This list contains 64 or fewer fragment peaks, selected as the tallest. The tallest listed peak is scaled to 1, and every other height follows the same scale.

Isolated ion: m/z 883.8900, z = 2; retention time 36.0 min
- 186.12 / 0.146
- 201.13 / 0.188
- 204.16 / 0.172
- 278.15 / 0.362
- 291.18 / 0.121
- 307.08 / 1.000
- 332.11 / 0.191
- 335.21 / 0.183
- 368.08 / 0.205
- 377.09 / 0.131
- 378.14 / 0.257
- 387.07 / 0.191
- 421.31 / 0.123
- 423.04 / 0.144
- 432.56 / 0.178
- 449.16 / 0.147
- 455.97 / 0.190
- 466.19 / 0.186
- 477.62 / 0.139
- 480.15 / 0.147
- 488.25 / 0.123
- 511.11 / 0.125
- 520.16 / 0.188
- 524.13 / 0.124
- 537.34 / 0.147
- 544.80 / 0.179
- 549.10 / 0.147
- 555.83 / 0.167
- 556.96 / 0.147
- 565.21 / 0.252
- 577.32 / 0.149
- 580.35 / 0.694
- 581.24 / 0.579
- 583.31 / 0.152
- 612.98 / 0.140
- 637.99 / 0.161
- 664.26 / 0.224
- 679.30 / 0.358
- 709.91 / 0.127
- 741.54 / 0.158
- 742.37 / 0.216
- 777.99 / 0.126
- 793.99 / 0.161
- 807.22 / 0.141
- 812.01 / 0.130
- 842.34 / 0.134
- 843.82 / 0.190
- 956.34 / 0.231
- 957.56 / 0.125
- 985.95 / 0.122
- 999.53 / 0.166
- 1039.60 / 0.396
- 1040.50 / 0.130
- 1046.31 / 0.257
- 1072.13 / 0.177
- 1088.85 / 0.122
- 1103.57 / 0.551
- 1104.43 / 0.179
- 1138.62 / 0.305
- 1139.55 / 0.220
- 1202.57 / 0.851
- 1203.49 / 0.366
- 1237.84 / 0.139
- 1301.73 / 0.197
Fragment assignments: 204.16 (y2 +GK), 291.18 (y3 +S), 378.14 (y4 +S), 580.35 (y6 +SD), 679.30 (y7 +V), 842.34 (y8 +Y), 956.34 (y9 +N), 1103.57 (y10 +M[Oxidation]), 1202.57 (y11 +V), 1301.73 (y12 +V), 466.19 (b4), 565.21 (b5 +V), 664.26 (b6 +V), 186.12 (y2-18), 449.16 (b4-17), 537.34 (a5), 1104.43 (y10 13C), 1203.49 (y11 13C)
Sequence: MGYNVVM[Oxidation]NYVSDSSGK
Confidence in the match: confident
Alternatives: n/a
Chemical formula: C74H115N19O27S2 | Error: +0.2 ppm | Matched intensity: 36% | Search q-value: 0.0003 | Protein match: Short-chain dehydrogenase/reductase SDR (Ccel_0911, B8I8P9) | Taxon: Ruminiclostridium cellulolyticum | Observed mass: 1765.765 Da

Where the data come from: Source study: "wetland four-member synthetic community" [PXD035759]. Sample details: organism: Ruminiclostridium cellulolyticum + Desulfovibrio vulgaris + Methanospirillum hungatei + Methanosaeta concilii; strain: H10 + Hildenborough + JF-1 + GP6; material: cells (quad-culture cell pellet); medium: modified VM medium with 10 g/L cellulose. Enzyme: trypsin. Peptides were fragmented with HCD and the spectra were recorded on LTQ Orbitrap Elite. Fragment m/z values are accurate only to about 0.5.